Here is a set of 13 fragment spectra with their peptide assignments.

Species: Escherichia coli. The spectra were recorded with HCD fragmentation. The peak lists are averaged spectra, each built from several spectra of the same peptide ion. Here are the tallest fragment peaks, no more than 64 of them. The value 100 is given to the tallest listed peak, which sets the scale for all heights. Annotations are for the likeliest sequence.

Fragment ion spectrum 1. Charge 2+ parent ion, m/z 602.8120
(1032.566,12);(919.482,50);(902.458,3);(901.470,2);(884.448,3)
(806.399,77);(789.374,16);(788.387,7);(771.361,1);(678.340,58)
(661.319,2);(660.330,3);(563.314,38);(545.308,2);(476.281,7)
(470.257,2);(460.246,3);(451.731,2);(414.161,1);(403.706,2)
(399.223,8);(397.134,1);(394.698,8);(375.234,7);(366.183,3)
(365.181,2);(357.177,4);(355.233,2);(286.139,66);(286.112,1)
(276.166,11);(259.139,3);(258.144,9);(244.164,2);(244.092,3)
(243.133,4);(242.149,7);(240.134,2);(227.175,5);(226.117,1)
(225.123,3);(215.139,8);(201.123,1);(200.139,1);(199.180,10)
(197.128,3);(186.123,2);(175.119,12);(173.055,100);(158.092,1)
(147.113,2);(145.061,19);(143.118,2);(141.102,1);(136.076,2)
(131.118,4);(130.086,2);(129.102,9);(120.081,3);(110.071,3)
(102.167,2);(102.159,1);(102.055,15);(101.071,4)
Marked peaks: [(173.055, "b1"), (806.399, "y7"), (286.139, "b2"), (678.340, "y6"), (919.482, "y8"), (563.314, "y5"), (145.061, "a1"), (789.374, "y7-NH3"), (102.055, "immonium E"), (175.119, "y1"), (1032.566, "y9"), (276.166, "y2"), (199.180, "int IL-CO"), (258.144, "a2"), (399.223, "b3"), (394.698, "y7-H2O^2"), (242.149, "int LQ"), (476.281, "y4"), (788.387, "y7-H2O"), (375.234, "y3"), (227.175, "int IL"), (357.177, "int LQD"), (101.071, "immonium Q"), (902.458, "y8-NH3"), (259.139, "y2-NH3"), (244.092, "int QD"), (660.330, "y6-H2O"), (460.246, "y8^2"), (355.233, "int ILQ"), (451.731, "y8-NH3^2"), (661.319, "y6-NH3"), (470.257, "int ILQD"), (403.706, "y7^2"), (901.470, "y8-H2O"), (545.308, "y5-H2O"), (201.123, "int TV"), (158.092, "y1-NH3")]
Putative peptide: [Carbamyl]-EILQDSTVTR
Estimated probability: 99%
Mods: carbamylation on the N-terminus
Calculated monoisotopic mass: 1203.6095 Da
Protein: Chaperone protein HtpG (htpG, P0A6Z3)
Protein positions: 337-346

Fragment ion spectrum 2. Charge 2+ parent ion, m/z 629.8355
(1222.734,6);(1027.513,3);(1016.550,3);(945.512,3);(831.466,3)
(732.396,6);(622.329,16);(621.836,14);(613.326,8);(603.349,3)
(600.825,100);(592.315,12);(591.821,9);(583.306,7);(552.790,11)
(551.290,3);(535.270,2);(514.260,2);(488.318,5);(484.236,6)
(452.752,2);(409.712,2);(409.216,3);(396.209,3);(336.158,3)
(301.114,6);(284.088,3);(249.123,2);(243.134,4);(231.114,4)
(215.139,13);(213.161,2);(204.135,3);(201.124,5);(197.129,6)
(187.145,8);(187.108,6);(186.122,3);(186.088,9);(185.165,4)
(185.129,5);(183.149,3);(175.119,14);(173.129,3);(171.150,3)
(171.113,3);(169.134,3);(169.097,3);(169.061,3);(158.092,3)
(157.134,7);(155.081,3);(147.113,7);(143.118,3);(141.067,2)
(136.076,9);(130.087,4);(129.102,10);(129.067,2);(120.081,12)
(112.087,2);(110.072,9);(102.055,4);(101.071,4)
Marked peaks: [(175.119, "y1"), (215.139, "a2"), (732.396, "y6"), (488.318, "y4"), (243.134, "b2"), (102.055, "a1"), (603.349, "y5"), (831.466, "y7"), (158.092, "y1-NH3"), (1016.550, "y9"), (945.512, "y8"), (112.087, "immonium R-NH3")]
Putative peptide: ELANVQ[Deamidated]DLTVR
Estimated probability: 90%
Mods: deamidation on Q6
Calculated monoisotopic mass: 1257.6565 Da
Protein: Ribose import binding protein RbsB (rbsB, P02925)
Protein positions: 71-81

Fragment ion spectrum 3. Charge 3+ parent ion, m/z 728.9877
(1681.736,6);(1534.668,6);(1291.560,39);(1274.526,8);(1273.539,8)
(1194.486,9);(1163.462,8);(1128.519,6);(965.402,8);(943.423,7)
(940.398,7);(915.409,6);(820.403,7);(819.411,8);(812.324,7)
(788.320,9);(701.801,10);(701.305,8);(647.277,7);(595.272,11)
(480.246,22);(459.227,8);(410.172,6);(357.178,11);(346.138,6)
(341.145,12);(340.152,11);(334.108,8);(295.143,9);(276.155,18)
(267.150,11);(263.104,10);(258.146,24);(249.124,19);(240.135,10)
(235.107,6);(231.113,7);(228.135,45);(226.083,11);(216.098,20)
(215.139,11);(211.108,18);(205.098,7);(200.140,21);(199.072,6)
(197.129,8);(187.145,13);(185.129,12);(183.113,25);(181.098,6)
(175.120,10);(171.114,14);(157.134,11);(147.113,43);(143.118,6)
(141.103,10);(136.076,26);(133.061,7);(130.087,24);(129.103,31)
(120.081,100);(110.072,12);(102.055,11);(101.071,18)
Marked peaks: [(120.081, "immonium F"), (228.135, "b2"), (147.113, "y1"), (1291.560, "y11"), (129.103, "y1-H2O"), (136.076, "immonium Y"), (258.146, "y2-H2O"), (130.087, "y1-NH3"), (480.246, "y4"), (200.140, "a2"), (211.108, "b2-NH3"), (101.071, "immonium Q"), (276.155, "y2"), (341.145, "int DQP"), (267.150, "int FF-CO"), (102.055, "immonium E"), (340.152, "b3-NH3"), (357.178, "b3"), (701.801, "y12-NH3^2"), (263.104, "int FD"), (295.143, "int FF"), (1273.539, "y11-H2O"), (701.305, "y12-H2O^2"), (1274.526, "y11-NH3"), (965.402, "y8"), (205.098, "int GF"), (410.172, "int FFD"), (235.107, "int FD-CO")]
Putative peptide: INEFFDQPTQGYQDGFEK, carrying a sodium ion in place of a proton (+21.982 Da) at an undetermined site
Estimated probability: 99%
Protein: Methyl-accepting chemotaxis protein I (tsr, P02942)
Protein positions: 148-165

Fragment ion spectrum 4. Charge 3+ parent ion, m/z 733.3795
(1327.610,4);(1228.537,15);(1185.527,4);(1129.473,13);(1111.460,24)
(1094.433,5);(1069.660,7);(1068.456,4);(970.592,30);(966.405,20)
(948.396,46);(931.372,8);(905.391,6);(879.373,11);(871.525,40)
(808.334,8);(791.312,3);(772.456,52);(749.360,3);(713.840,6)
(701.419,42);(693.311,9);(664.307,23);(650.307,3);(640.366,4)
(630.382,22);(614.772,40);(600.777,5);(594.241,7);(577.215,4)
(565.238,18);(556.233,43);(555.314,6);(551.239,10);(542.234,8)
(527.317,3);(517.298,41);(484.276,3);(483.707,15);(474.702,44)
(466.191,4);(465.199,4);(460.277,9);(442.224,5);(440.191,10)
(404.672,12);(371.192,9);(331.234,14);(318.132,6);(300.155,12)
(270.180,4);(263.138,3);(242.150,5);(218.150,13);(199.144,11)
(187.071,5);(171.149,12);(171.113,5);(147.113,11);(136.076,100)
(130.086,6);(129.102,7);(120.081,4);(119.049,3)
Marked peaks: [(136.076, "immonium Y"), (772.456, "y8"), (948.396, "b8-H2O"), (474.702, "b8-H2O^2"), (556.233, "b9-H2O^2"), (701.419, "y7"), (517.298, "y5"), (614.772, "b10^2"), (871.525, "y9"), (970.592, "y10"), (1111.460, "b9-H2O"), (664.307, "b11^2"), (630.382, "y6"), (966.405, "b8"), (565.238, "b9^2"), (1228.537, "b10"), (483.707, "b8^2"), (331.234, "y3"), (218.150, "y2"), (1129.473, "b9"), (300.155, "int LGE"), (404.672, "b6^2"), (171.149, "int VV-CO"), (147.113, "y1"), (199.144, "int VV"), (879.373, "b7"), (440.191, "b7^2"), (693.311, "b5"), (460.277, "y4"), (371.192, "int ALGE"), (808.334, "b6"), (129.102, "y1-H2O"), (1069.660, "y11"), (594.241, "b4"), (713.840, "b12^2"), (130.086, "y1-NH3"), (318.132, "b2"), (171.113, "int VA"), (242.150, "int VAA"), (187.071, "int DA"), (1327.610, "b11"), (120.081, "immonium F"), (465.199, "b3"), (270.180, "int VVA"), (263.138, "int YV"), (749.360, "b13^2")]
Putative peptide: [Carbamyl]-HHFEVDASYVVVAALGELAK
Estimated probability: 99%
Mods: carbamylation on the N-terminus
Calculated monoisotopic mass: 2197.1168 Da
Protein: Pyruvate dehydrogenase E1 component (aceE, P0AFG8)
Protein positions: 840-859

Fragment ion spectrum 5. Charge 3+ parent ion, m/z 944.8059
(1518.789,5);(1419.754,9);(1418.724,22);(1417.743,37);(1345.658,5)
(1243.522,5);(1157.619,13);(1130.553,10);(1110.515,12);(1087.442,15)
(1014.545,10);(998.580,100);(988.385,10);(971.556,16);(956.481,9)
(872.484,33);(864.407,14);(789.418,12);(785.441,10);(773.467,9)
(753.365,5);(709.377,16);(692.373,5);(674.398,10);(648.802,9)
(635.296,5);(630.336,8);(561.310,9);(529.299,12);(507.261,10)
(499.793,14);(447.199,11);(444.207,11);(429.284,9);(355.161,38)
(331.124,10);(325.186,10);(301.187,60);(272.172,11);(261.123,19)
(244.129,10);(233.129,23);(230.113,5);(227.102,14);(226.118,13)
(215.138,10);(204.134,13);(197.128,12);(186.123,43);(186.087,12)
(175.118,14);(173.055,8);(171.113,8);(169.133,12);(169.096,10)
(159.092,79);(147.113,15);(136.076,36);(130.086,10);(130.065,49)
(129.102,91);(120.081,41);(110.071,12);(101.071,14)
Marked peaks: [(129.102, "y1-H2O"), (159.092, "immonium W"), (301.187, "y3"), (186.123, "y2-H2O"), (120.081, "immonium F"), (1417.743, "y12"), (136.076, "immonium Y"), (872.484, "y8"), (1418.724, "y12 M+1"), (709.377, "y12^2"), (971.556, "y9"), (147.113, "y1"), (1157.619, "y10"), (204.134, "y2"), (1110.515, "b9-H2O"), (447.199, "int PYW"), (444.207, "int SNEL"), (130.086, "y1-NH3"), (507.261, "int PVFY"), (331.124, "int SNE"), (785.441, "y7"), (429.284, "y4"), (648.802, "b10-H2O^2"), (173.055, "b1"), (1518.789, "y13")]
Putative peptide: [Carbamyl]-EGKPVFYYTWTPYWVSNELKPGK
Estimated probability: 85%
Lower-ranked matches: EGK[Carbamyl]PVFYYTWTPYWVSNELKPGK, probability 15%
The doubt is over which residue is modified.
Mods: carbamylation on the N-terminus
Calculated monoisotopic mass: 2831.3959 Da
Protein: Glycine betaine/proline betaine-binding periplasmic protein (proX, P0AFM2)
Protein positions: 200-222

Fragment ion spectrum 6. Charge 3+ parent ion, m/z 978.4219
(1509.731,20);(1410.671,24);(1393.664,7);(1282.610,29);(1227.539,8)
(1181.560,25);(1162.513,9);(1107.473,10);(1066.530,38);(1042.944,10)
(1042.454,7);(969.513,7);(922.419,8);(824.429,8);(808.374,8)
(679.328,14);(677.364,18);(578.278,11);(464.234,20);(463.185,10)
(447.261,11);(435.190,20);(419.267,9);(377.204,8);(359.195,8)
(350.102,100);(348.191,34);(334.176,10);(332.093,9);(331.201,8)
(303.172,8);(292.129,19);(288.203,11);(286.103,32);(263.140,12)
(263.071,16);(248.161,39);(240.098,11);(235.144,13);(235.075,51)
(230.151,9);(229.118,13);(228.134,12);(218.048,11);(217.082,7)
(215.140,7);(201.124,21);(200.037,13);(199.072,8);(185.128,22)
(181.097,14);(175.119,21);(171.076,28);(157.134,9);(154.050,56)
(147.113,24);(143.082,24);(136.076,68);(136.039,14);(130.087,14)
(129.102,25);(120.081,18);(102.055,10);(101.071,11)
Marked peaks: [(350.102, "b3"), (235.075, "b2"), (248.161, "y2"), (286.103, "b3-CH4SO"), (171.076, "b2-CH4SO"), (129.102, "y1-H2O"), (147.113, "y1"), (464.234, "y4"), (435.190, "a4"), (130.087, "y1-NH3"), (679.328, "y6"), (578.278, "y5"), (101.071, "immonium Q"), (1107.473, "y17^2"), (463.185, "b4"), (102.055, "immonium E"), (230.151, "y2-H2O"), (1162.513, "y18-H2O^2"), (332.093, "b3-H2O"), (922.419, "y8"), (1227.539, "y19-NH3^2"), (359.195, "y3-H2O"), (808.374, "y7"), (377.204, "y3")]
Putative peptide: SM[Oxidation]DLEQEC[Hex]EQLREELNETNSETK
Estimated probability: 99%
Mods: oxidation on M2 and a hexose on C8
Calculated monoisotopic mass: 2932.2438 Da
Protein: DNA-directed RNA polymerase subunit beta' (rpoC, P0A8T7)
Protein positions: 191-213

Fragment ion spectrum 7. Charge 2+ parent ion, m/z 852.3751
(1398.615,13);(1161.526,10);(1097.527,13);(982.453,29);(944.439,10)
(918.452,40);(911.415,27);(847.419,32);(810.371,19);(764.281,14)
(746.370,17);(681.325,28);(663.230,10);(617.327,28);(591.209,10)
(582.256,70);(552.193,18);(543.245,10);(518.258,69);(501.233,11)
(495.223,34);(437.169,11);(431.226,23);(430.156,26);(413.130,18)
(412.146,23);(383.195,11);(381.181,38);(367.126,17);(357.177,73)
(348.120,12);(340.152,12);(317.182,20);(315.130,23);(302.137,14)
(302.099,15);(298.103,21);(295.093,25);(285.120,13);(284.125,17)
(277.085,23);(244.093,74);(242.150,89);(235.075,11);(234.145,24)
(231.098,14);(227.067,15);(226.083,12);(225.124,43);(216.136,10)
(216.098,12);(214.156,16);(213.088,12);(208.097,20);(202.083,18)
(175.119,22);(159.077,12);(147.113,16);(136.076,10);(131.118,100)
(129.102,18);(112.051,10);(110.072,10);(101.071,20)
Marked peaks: [(242.150, "b2"), (357.177, "b3"), (582.256, "y5"), (518.258, "y5-CH4SO"), (225.124, "b2-NH3"), (918.452, "y9-CH4SO"), (381.181, "y3"), (495.223, "y4"), (847.419, "y8-CH4SO"), (982.453, "y9"), (617.327, "y6-CH4SO"), (681.325, "y6"), (911.415, "y8"), (430.156, "int QDAD"), (234.145, "y2"), (431.226, "y4-CH4SO"), (315.130, "int QDA"), (317.182, "y3-CH4SO"), (101.071, "immonium Q"), (810.371, "y7"), (129.102, "y1-H2O"), (746.370, "y7-CH4SO"), (284.125, "int ATE-H2O"), (214.156, "a2"), (147.113, "y1"), (302.099, "int DAD"), (302.137, "int ATE"), (1097.527, "y10-CH4SO"), (1398.615, "y13-CH4SO"), (340.152, "b3-NH3"), (437.169, "int ADY[Oxidation]A"), (543.245, "b5"), (216.136, "y2-H2O"), (136.076, "immonium Y")]
Putative peptide: IQDADY[Oxidation]ATEVSNM[Oxidation]SK
Estimated probability: 99%
Mods: oxidation on Y6 and oxidation on M13
Calculated monoisotopic mass: 1702.7356 Da
Protein: Flagellin (fliC, P04949)
Protein positions: 456-470

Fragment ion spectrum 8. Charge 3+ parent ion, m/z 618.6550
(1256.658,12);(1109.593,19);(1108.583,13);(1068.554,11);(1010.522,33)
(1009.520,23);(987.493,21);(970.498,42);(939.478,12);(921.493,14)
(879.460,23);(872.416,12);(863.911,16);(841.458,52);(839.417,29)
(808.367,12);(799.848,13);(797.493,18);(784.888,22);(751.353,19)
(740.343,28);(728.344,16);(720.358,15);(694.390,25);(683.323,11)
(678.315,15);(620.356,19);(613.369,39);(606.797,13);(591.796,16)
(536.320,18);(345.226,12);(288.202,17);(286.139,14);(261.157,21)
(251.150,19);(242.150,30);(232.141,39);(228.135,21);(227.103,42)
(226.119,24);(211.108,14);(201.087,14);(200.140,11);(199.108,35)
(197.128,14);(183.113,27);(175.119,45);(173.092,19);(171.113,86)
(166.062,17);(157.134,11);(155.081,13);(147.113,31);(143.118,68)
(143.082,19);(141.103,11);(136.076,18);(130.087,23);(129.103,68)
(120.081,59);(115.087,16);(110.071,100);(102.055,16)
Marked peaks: [(110.071, "immonium H"), (171.113, "b2"), (143.118, "a2"), (120.081, "immonium F"), (175.119, "y1"), (232.141, "y2"), (242.150, "b3"), (839.417, "y8"), (740.343, "y7"), (1009.520, "y10"), (286.139, "int GDL"), (1108.583, "y11"), (683.323, "y6")]
Putative peptide: VAAAGDLF[Deamidated]VAVVGHQADGR
Estimated probability: 99%
Mods: deamidation on F8
Calculated monoisotopic mass: 1852.9432 Da
Protein: UDP-N-acetylmuramoyl-L-alanyl-D-glutamate--2,6-diaminopimelate ligase (murE, P22188)
Protein positions: 31-49

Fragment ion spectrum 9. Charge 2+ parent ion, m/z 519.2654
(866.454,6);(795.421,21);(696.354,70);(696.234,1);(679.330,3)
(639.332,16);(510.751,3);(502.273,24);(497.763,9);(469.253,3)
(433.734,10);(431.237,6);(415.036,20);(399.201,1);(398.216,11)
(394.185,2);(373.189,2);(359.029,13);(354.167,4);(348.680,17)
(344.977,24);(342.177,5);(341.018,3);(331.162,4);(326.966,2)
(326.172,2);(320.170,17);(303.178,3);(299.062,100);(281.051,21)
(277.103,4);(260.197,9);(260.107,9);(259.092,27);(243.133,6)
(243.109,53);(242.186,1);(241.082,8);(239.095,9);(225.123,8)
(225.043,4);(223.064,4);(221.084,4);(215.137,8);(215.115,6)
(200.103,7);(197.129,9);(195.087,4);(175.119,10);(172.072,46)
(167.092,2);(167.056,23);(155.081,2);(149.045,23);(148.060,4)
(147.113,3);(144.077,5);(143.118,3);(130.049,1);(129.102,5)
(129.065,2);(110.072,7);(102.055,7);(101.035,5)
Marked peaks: [(696.354, "y6"), (243.109, "b3"), (172.072, "b2"), (502.273, "y4"), (795.421, "y7"), (320.170, "y5^2"), (348.680, "y6^2"), (639.332, "y5"), (398.216, "y7^2"), (175.119, "y1"), (433.734, "y8^2"), (200.103, "int AQ"), (110.072, "immonium H"), (866.454, "y8"), (431.237, "y3"), (215.115, "a3"), (101.035, "b1"), (144.077, "a2"), (342.177, "b4"), (195.087, "int GH"), (469.253, "y9^2"), (510.751, "precursor-NH3^2"), (679.330, "y6-NH3"), (303.178, "y2"), (167.092, "int GH-CO"), (394.185, "int GHAQ"), (399.201, "b5")]
Putative peptide: [Carbamyl]-GAAVGHAQQR
Estimated probability: 99%
Mods: carbamylation on the N-terminus
Calculated monoisotopic mass: 1036.5162 Da
Protein: Pyrimidine/purine nucleotide 5'-monophosphate nucleosidase (ppnN, P0ADR8)
Protein positions: 196-205

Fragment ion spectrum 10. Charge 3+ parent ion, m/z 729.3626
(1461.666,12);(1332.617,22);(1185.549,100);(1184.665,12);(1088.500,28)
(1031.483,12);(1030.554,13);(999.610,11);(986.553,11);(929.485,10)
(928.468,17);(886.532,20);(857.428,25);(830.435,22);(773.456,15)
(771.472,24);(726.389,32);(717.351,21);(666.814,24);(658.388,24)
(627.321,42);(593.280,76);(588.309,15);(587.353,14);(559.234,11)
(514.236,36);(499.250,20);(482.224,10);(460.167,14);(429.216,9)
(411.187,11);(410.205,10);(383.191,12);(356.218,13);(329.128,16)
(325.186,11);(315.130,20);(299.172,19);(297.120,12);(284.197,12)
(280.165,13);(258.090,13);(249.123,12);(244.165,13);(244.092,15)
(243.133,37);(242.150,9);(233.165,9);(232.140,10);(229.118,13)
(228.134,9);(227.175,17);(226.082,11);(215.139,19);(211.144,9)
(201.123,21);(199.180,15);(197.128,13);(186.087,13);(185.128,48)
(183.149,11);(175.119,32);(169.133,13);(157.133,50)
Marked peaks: [(1185.549, "y11"), (593.280, "y11^2"), (157.133, "a2"), (185.128, "b2"), (627.321, "y5"), (243.133, "int LE"), (514.236, "y4"), (726.389, "y6"), (175.119, "y1"), (1088.500, "y10"), (857.428, "y7"), (666.814, "y12^2"), (1332.617, "y12"), (201.123, "int IS"), (315.130, "int ENA"), (499.250, "b5"), (299.172, "int NAL"), (215.139, "int LE-CO"), (227.175, "int LL"), (928.468, "y8"), (329.128, "int PGCA"), (244.092, "int EN"), (199.180, "int LL-CO"), (460.167, "int PGCAM"), (258.090, "int PGC"), (356.218, "int LLE"), (186.087, "int NA"), (1461.666, "y13"), (297.120, "int ENA-H2O"), (1031.483, "y9"), (226.082, "int EN-H2O"), (559.234, "int PGCAMV"), (411.187, "b4-NH3"), (482.224, "b5-NH3"), (929.485, "y8 M+1"), (410.205, "b4-H2O"), (429.216, "y7^2")]
Putative peptide: ALENALLEFPGCAMVISHDR
Estimated probability: 99%
Mods: none
Calculated monoisotopic mass: 2185.0660 Da
Protein: Energy-dependent translational throttle protein EttA (ettA, P0A9W3)
Protein positions: 482-501

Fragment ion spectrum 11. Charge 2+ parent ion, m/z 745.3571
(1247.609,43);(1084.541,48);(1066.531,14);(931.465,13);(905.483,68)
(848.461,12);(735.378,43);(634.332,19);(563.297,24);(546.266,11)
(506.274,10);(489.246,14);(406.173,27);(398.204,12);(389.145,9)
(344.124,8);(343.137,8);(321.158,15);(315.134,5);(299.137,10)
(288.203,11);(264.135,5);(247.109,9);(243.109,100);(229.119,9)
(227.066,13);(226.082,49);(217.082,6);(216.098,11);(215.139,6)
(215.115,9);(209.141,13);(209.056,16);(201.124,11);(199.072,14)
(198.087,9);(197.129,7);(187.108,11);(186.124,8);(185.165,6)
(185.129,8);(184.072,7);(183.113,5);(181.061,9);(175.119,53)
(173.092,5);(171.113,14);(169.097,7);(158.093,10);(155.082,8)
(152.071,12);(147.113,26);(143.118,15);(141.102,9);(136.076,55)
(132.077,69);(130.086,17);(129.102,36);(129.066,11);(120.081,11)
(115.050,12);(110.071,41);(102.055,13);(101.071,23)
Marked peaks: [(243.109, "b2"), (905.483, "y9"), (136.076, "immonium Y"), (175.119, "y1"), (226.082, "b2-NH3"), (1084.541, "y10"), (735.378, "y7"), (1247.609, "y11"), (406.173, "b3"), (563.297, "y5"), (101.071, "immonium Q"), (634.332, "y6"), (143.118, "int GI-CO"), (321.158, "y2-NH3"), (171.113, "int GI"), (489.246, "y4-NH3"), (1066.531, "y10-H2O"), (848.461, "y8"), (546.266, "y5-NH3"), (129.066, "int AG"), (506.274, "y4"), (158.093, "y1-NH3"), (389.145, "b3-NH3"), (215.115, "a2"), (141.102, "int PA-CO"), (155.082, "int GP"), (169.097, "int PA"), (197.129, "int IT-H2O"), (215.139, "int IT"), (173.092, "int TA")]
Putative peptide: NQYY[Oxidation]GITAGPAYR
Estimated probability: 99%
Mods: oxidation on Y4
Calculated monoisotopic mass: 1488.6997 Da
Protein: Outer membrane protein X (ompX, P0A917)
Protein positions: 83-95

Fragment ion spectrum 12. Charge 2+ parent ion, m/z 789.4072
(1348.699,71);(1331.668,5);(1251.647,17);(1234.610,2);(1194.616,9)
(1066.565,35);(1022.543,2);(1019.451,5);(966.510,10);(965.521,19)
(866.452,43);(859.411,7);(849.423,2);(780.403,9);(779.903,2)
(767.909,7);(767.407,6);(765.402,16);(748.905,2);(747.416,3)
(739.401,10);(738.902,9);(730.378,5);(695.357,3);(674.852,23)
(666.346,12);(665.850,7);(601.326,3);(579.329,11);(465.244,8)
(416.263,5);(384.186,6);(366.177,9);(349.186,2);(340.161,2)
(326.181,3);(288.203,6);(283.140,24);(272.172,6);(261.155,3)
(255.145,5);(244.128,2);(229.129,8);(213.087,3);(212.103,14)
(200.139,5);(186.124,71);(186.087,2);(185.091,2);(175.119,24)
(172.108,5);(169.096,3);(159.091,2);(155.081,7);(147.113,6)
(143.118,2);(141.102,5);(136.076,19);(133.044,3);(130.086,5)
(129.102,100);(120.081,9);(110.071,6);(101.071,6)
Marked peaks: [(1348.699, "y11"), (866.452, "y6"), (1066.565, "y8"), (175.119, "y1"), (283.140, "int PGQ"), (674.852, "y11^2"), (965.521, "y7"), (136.076, "immonium Y"), (1251.647, "y10"), (765.402, "y5"), (212.103, "b2-H2O"), (666.346, "y11-NH3^2"), (579.329, "y4"), (966.510, "y7 M+1"), (1194.616, "y9"), (780.403, "precursor-H2O^2"), (366.177, "b4-H2O"), (155.081, "int PG"), (665.850, "y11-H2O^2"), (288.203, "y2"), (101.071, "immonium Q"), (384.186, "b4"), (416.263, "y3"), (1331.668, "y11-NH3"), (213.087, "b2-NH3"), (159.091, "immonium W"), (186.087, "int GQ"), (849.423, "y6-NH3"), (1234.610, "y10-NH3")]
Putative peptide: GK[Carboxy]PGQTVTWYQLR
Estimated probability: 99%
Mods: carboxylation on K2
Calculated monoisotopic mass: 1576.7998 Da
Protein: Uncharacterized protein YaiA (yaiA, P0AAN5)
Protein positions: 19-31

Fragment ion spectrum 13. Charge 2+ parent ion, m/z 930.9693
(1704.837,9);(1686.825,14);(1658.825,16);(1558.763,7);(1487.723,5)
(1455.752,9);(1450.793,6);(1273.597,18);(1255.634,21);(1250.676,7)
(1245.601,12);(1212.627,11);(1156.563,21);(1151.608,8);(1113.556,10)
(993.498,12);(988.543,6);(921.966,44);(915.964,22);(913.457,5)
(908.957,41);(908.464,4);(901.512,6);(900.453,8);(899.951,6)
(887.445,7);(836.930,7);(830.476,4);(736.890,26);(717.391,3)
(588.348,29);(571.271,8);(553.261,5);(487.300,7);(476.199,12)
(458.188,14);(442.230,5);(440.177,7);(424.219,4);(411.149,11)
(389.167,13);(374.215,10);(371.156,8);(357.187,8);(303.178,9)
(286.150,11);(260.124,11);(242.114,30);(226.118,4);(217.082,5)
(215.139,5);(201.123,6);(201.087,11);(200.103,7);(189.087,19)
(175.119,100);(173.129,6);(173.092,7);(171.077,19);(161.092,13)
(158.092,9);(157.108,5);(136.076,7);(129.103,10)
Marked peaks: [(175.119, "y1"), (921.966, "precursor-H2O^2"), (242.114, "b3-H2O"), (588.348, "y5"), (189.087, "b2"), (171.077, "b2-H2O"), (1273.597, "b12"), (1658.825, "a16"), (1686.825, "b16"), (161.092, "a2"), (1245.601, "a12"), (286.150, "y2-NH3"), (260.124, "b3"), (411.149, "b4"), (374.215, "y3"), (303.178, "y2"), (158.092, "y1-NH3"), (357.187, "y3-NH3"), (1151.608, "y10"), (200.103, "int AQ"), (487.300, "y4"), (173.092, "int TA"), (136.076, "immonium Y"), (836.930, "y15^2"), (1250.676, "y11"), (1558.763, "b15"), (901.512, "y8"), (988.543, "y9"), (201.123, "int SI"), (1450.793, "y13"), (173.129, "int SI-CO"), (157.108, "y1-H2O"), (1487.723, "b14"), (215.139, "int TL"), (830.476, "y7"), (717.391, "y6")]
Putative peptide: STAESIVYSALETLAQR plus a sodium ion in place of a proton (+21.982 Da), site not determined
Estimated probability: 99%
Protein: Small ribosomal subunit protein uS7 (rpsG, P02359)
Protein positions: 37-53